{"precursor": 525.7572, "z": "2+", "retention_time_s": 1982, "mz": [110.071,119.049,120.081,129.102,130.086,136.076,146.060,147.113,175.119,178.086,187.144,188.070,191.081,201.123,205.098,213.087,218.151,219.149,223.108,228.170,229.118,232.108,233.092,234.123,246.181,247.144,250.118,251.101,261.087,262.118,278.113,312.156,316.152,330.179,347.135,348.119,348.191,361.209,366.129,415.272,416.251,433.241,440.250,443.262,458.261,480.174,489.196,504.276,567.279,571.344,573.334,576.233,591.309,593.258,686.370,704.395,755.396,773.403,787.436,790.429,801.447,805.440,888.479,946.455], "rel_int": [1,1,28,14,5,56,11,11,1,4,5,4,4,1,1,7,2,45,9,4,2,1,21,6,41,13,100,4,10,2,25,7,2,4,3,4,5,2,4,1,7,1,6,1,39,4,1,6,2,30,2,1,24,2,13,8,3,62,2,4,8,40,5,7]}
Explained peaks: 250.12: a2 | 773.40: y7 | 136.08: imm(Y) | 246.18: y2 | 458.26: y4 | 571.34: y5 | 278.11: b2 | 233.09: int YS-H2O | 129.10: y1-H2O | 686.37: y6 | 147.11: y1 | 261.09: b2-NH3 | 223.11: int YS-CO | 213.09: int PD | 312.16: int PDV | 440.25: y4-H2O | 130.09: y1-NH3 | 228.17: y2-H2O | 251.10: int YS | 348.12: b3-NH3 | 366.13: int YSD | 480.17: b4 | 347.14: b3-H2O | 755.40: y7-H2O | 316.15: int SDI | 229.12: int DI | 361.21: y3 | 593.26: b5 | 201.12: int DI-CO | 576.23: b5-NH3
Rank 1: NYSDIPDVK (high, 99%)
Modifications: none | Elemental formula: C46H71N11O17 | Calculated mass: 1049.5029 Da | Mass error: -2.9 ppm | Intensity explained: 65% | Bond coverage: 7 of 8 | Species: Homo sapiens | Observed mass: 1049.500 Da | Stretches of unproven order: N1-Y2

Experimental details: Sampled organism(s): Homo sapiens. The fragments were produced by HCD.